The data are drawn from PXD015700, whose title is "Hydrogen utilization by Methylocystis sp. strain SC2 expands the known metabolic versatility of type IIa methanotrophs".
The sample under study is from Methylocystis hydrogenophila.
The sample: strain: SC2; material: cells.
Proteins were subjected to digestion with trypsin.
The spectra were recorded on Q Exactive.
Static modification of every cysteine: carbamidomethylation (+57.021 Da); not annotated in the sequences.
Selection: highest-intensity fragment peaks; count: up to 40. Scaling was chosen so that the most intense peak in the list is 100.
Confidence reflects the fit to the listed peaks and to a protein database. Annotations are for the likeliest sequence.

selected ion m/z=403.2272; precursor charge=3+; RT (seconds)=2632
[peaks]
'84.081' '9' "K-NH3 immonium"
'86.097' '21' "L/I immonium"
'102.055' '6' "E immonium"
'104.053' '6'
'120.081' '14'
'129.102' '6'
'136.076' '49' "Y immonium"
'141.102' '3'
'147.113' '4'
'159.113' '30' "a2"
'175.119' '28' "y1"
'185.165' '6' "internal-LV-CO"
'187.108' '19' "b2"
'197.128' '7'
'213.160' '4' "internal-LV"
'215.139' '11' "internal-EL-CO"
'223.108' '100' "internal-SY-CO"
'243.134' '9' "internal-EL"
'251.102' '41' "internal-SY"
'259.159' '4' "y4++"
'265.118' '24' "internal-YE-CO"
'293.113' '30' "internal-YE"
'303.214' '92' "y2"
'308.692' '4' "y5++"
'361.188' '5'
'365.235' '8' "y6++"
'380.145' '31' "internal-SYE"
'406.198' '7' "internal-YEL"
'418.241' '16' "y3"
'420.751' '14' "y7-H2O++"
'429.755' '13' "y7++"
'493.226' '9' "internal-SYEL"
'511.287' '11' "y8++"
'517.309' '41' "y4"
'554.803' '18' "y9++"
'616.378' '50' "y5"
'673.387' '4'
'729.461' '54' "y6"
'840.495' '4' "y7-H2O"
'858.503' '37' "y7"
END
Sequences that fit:
1. VSYELVVDKR (prob. 0.99)
Mods: none; Chemical formula: C54H90N14O17; Theoretical neutral mass: 1206.6608 Da; Mass error: -0.9 ppm; Matched intensity: 94%; Backbone bonds with an ion: 9 of 9; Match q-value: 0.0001; Protein: Cold-shock protein (EHO51_08455, A0A3G8M5U5); Residues the ladder does not order: none